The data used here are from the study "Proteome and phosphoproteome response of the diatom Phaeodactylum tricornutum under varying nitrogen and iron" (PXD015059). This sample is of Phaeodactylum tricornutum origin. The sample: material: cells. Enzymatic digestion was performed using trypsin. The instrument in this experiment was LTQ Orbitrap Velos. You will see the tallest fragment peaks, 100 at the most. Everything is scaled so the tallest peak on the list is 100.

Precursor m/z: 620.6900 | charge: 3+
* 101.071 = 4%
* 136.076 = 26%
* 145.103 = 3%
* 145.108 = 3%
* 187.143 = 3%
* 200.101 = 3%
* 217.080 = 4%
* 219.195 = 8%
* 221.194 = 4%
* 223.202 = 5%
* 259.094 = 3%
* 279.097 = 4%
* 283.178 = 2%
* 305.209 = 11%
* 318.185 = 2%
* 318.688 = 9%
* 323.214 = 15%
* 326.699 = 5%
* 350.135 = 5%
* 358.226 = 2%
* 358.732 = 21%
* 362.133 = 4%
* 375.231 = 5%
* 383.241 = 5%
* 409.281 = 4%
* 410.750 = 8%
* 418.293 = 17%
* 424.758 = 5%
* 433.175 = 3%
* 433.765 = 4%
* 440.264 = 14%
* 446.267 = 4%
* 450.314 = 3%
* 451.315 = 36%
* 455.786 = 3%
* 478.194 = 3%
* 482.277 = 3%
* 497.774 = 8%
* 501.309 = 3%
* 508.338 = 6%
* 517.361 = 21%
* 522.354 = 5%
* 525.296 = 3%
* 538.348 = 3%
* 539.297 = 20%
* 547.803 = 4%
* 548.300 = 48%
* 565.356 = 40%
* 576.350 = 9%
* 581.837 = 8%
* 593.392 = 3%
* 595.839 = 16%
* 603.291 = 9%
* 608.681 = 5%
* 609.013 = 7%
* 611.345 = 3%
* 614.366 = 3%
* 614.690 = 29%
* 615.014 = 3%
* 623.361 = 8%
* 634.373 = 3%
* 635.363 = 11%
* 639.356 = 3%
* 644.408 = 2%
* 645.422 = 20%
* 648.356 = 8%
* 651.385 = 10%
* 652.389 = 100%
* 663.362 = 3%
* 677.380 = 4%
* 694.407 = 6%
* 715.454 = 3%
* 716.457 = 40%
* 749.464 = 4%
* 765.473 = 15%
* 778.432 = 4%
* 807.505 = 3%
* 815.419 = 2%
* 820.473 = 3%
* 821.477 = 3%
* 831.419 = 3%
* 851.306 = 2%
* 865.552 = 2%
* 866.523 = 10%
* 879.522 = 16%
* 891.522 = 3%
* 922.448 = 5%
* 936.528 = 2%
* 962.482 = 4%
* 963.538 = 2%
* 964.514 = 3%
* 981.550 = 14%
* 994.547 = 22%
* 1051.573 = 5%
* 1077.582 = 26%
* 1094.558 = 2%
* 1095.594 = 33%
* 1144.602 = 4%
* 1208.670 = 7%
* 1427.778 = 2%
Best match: (+304.21)-LVQAYDTLSNK(+304.21), probability 99%
Chemical formula: C69[13C]14H138N20[15N]2O25; Precursor error: -7.1 ppm; Intensity explained: 59%; Backbone bonds with an ion: 10 of 10; Measured neutral mass: 1859.048 Da; Stretches of unproven order: none
Fragment matches:
| m/z | ion |
|---|---|
| 101.071 | immonium Q |
| 136.076 | immonium Y |
| 200.101 | internal QA |
| 217.080 | internal DT |
| 279.097 | internal YD |
| 305.209 | intact tag |
| 318.185 | y3-NH3++ |
| 326.699 | y3++ |
| 350.135 | internal AYD |
| 383.241 | y4++ |
| 418.293 | b1 |
| 424.758 | y5-H2O++ |
| 433.765 | y5++ |
| 451.315 | y1 |
| 478.194 | internal QAYD |
| 482.277 | y6-H2O++ |
| 517.361 | b2 |
| 565.356 | y2 |
| 614.690 | precursor-H2O+++ |
| 615.014 | precursor-NH3+++ |
| 634.373 | y3-H2O |
| 635.363 | y3-NH3 |
| 645.422 | b3 |
| 652.389 | y3 |
| 716.457 | b4 |
| 765.473 | y4 |
| 866.523 | y5 |
| 879.522 | b5 |
| 963.538 | y6-H2O |
| 964.514 | y6-NH3 |
| 981.550 | y6 |
| 994.547 | b6 |
| 1077.582 | b7-H2O |
| 1095.594 | b7 |
| 1144.602 | y7 |
| 1208.670 | b8 |